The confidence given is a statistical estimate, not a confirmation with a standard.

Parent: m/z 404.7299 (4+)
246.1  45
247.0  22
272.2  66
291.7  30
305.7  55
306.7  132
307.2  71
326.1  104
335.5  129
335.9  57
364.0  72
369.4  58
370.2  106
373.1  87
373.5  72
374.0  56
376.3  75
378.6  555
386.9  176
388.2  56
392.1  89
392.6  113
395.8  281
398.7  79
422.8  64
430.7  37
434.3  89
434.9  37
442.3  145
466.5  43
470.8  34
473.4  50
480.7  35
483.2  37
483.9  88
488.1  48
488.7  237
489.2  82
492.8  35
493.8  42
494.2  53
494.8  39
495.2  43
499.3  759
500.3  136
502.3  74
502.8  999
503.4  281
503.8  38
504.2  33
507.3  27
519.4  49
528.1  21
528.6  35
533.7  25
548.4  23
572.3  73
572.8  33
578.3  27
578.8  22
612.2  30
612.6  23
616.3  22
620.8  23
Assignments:
272.2: y2
306.7: y6^2+
370.2: b4^2+
376.3: b1
434.3: b5^2+
442.3: y4
473.4: b2
499.3: y5
500.3: y5 iso1
502.8: b6^2+
Peptide: [TMTpro]-APHEQHIGGLPR (firm, 99%)
Modified residues: a TMTpro tag on the N-terminus | Chemical formula: C65[13C]7H115N21[15N]2O19 | Monoisotopic mass: 1614.8915 Da | Mass error: -0.6 ppm | Share of listed intensity explained: 39% | Bond coverage: 8 of 11 | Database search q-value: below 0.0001 | Measured neutral mass: 1614.890 Da | Residues the ladder does not order: H3-E4, G9-L10, P11-R12

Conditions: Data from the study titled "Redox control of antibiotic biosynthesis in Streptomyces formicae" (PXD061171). Species: Streptomyces formicae. For digestion, trypsin was used. Setup: Orbitrap Eclipse, CID. Fragment masses are of low resolution, good to about 0.5 m/z.